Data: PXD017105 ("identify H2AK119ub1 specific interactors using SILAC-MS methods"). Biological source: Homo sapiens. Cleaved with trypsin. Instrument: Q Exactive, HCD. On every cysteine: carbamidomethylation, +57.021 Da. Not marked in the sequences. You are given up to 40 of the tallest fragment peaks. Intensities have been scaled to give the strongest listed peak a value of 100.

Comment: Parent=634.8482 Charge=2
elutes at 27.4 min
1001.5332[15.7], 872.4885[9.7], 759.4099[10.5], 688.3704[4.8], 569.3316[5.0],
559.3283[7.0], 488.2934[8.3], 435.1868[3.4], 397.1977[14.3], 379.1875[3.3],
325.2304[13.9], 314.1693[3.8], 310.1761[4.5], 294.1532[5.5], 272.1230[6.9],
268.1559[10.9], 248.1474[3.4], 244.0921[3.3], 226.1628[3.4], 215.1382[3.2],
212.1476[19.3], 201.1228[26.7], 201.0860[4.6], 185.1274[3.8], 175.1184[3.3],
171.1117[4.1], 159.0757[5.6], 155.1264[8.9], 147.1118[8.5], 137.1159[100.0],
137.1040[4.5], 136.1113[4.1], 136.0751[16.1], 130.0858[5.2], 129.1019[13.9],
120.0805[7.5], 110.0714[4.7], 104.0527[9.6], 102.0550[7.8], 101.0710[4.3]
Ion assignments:
- E immonium, 102.0550
- M immonium, 104.0527
- Y immonium, 136.0751
- y1-H2O, 137.1159
- y1, 155.1264
- y2, 212.1476
- b2, 268.1559
- int AEA, 272.1230
- int EIA, 314.1693
- y3, 325.2304
- b3-H2O, 379.1875
- b3, 397.1977
- int AEAY, 435.1868
- y4, 488.2934
- y5, 559.3283
- y6, 688.3704
- y7, 759.4099
- y8, 872.4885
- y9, 1001.5332
Candidate sequences:
1) MK(+8.01)EIAEAYLGK(+8.01) [secure]
Modifications: a heavy SILAC label on K2 and a heavy SILAC label on K11
Elemental formula: C44[13C]12H93N9[15N]4O17S
Calculated mass: 1267.6817 Da
Backbone bonds with an ion: 9 of 10
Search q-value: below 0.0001
Neutral mass: 1267.682 Da